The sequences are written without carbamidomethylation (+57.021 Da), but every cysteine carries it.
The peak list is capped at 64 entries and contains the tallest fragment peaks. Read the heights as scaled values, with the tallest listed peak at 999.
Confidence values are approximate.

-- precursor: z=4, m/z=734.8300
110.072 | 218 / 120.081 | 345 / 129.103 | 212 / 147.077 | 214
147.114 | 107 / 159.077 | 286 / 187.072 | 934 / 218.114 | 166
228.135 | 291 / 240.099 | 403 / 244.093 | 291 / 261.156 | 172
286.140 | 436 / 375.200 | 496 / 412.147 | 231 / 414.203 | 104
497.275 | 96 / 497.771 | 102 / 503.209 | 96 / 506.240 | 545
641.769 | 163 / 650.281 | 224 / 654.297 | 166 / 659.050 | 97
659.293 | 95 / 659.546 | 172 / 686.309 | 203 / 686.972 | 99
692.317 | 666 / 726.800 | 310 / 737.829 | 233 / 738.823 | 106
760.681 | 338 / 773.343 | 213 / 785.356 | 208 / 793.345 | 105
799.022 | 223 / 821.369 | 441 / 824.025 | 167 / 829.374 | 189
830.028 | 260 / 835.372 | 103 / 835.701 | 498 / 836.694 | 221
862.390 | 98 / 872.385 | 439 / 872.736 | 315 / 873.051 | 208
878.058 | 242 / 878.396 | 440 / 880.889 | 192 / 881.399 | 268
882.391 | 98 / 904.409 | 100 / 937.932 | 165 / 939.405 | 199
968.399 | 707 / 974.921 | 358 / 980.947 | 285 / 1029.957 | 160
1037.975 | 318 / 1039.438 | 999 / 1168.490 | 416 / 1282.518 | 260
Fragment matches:
H immonium	110.072
F immonium	120.081
y1	147.077
a2	159.077
b2	187.072
y2	218.114
b3	286.140
b4	414.203
y19(3+)	654.297
y20(3+)	692.317
y14(2+)	737.829
y15(2+)	773.343
y8	785.356
b16(2+)	835.372
y17-NH3(2+)	872.385
b25(3+)	873.051
y17(2+)	880.889
y9-H2O	904.409
y19(2+)	980.947
y20(2+)	1037.975
Proposed sequence: DAVQQDGFNSLNTAHATENHGTGNHTAQ picked at isotope +1 (85%)
PTMs: none; Chemical formula: C119H179N41O47; Monoisotopic mass: 2934.2877 Da; Explained intensity: 33%; Species: Homo sapiens; Neutral mass: 2935.291 Da (M+1 peak)

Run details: Material from Homo sapiens was analysed. The fragmentation method was HCD.